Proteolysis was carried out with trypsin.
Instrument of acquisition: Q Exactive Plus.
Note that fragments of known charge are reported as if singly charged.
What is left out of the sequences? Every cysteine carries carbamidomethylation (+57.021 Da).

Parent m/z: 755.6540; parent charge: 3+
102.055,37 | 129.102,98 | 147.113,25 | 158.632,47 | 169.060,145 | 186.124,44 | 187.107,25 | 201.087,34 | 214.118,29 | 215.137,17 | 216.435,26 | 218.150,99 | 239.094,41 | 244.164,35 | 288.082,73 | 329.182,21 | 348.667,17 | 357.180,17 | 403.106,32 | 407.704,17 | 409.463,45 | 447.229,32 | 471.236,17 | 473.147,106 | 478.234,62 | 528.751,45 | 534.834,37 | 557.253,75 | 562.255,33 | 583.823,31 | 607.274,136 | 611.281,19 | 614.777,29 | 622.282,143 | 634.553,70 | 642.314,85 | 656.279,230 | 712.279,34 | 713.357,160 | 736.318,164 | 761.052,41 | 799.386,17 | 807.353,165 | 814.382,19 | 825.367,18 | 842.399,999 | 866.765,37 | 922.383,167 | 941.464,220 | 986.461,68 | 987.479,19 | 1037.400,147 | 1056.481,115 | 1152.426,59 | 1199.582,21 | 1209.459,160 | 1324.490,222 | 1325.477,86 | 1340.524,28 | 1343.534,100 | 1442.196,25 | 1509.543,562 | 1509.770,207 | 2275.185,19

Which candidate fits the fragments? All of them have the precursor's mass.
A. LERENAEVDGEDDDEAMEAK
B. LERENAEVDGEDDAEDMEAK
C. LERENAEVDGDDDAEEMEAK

Choose C, LERENAEVDGDDDAEEMEAK. b and y ions that find a matching peak: 16 for A, 16 for B and 22 for C.

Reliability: near certain
Marked peaks: 147.113 y1, 218.150 y2, 478.234 y4, 607.274 y5, 736.318 y6, 807.353 y7, 922.383 y8, 1037.400 y9, 1152.426 y10, 1209.459 y11, 1324.490 y12, 712.279 y13++, 642.314 b5, 713.357 b6, 357.180 b6++, 842.399 b7, 941.464 b8, 471.236 b8++, 1056.481 b9, 528.751 b9++, 557.253 b10++, 614.777 b11++, 129.102 y1-H2O, 329.182 y3-H2O, 348.667 b6-NH3++, 825.367 b7-NH3, 215.137 a2, 201.087 int AE, 288.082 int DGD, 403.106 int DGDD, 102.055 Imm-E